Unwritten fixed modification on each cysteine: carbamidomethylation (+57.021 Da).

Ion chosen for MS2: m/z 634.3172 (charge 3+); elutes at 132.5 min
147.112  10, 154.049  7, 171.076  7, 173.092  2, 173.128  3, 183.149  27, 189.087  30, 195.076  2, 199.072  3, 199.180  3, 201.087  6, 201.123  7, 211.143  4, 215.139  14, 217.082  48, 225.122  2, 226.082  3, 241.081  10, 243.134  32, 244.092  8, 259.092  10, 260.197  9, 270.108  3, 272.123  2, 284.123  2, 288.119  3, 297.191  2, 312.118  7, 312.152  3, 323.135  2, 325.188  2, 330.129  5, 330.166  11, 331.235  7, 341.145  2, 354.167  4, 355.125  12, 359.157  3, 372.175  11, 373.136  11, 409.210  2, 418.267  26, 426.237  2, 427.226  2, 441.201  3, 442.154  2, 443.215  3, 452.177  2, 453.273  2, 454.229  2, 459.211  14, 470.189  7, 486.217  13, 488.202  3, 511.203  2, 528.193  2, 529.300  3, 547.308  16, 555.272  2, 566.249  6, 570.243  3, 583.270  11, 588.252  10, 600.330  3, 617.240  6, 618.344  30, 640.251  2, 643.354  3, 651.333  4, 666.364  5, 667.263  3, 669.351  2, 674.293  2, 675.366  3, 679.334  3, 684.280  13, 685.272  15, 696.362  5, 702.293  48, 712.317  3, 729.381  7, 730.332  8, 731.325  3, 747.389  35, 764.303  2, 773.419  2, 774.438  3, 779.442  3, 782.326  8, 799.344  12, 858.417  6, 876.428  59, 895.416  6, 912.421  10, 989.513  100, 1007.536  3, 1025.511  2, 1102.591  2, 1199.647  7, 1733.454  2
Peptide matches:
* SELEENPILEEAESALK, very strong
Modified residues: none | Monoisotopic mass: 1899.9313 Da | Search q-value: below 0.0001 | From protein: RNA polymerase sigma-54 factor (B9G79_14300, A0A1Z3NAZ2) | Protein's organism: Bdellovibrio bacteriovorus | Precursor neutral mass: 1899.930 Da | Order not fixed by the main ion series: S1-E2
Ion assignments: 147.112 y1 | 173.092 internal EA-CO | 183.149 internal PI-CO | 189.087 a2 | 199.072 b2-H2O | 201.087 internal EA | 201.123 y4-NH3 2+ | 211.143 internal PI | 215.139 internal EL-CO | 217.082 b2 | 225.122 internal EL-H2O | 226.082 internal EN-H2O | 241.081 internal EE-H2O | 243.134 internal EL | 244.092 internal EN | 259.092 internal EE | 260.197 y2 | 270.108 internal AES-H2O | 288.119 internal AES | 312.118 internal EEA-H2O | 312.152 b3-H2O | 323.135 internal ENP-H2O | 325.188 internal NPI | 330.129 internal EEA | 330.166 b3 | 331.235 y3 | 341.145 internal ENP | 354.167 internal ELE-H2O | 355.125 internal EEN-H2O | 359.157 internal AESA | 372.175 internal ELE | 373.136 internal EEN | 418.267 y4 | 441.201 b4-H2O | 443.215 internal LEEA | 453.273 internal PILE | 454.229 internal ENPI | 459.211 b4 | 470.189 internal EENP | 486.217 internal LEEN | 529.300 y5-H2O | 547.308 y5 | 570.243 b5-H2O | 588.252 b5 | 600.330 y11 2+ | 618.344 y6 | 684.280 b6-H2O | 685.272 b6-NH3 | 702.293 b6 | 729.381 y7-H2O | 747.389 y7 | 782.326 b7-NH3 | 799.344 b7 | 858.417 y8-H2O | 876.428 y8 | 912.421 b8 | 989.513 y9 | 1025.511 b9 | 1102.591 y10 | 1199.647 y11

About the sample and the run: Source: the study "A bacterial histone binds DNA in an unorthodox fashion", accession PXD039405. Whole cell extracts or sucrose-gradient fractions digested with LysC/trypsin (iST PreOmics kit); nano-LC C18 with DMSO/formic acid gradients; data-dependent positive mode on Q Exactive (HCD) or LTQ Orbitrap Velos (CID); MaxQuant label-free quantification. Sample details: organism: Bdellovibrio bacteriovorus; material: cells; extract: whole cell extract; method: Q Exactive, HCD, 120 min gradient. The sample was digested using trypsin. Fragmentation method: HCD.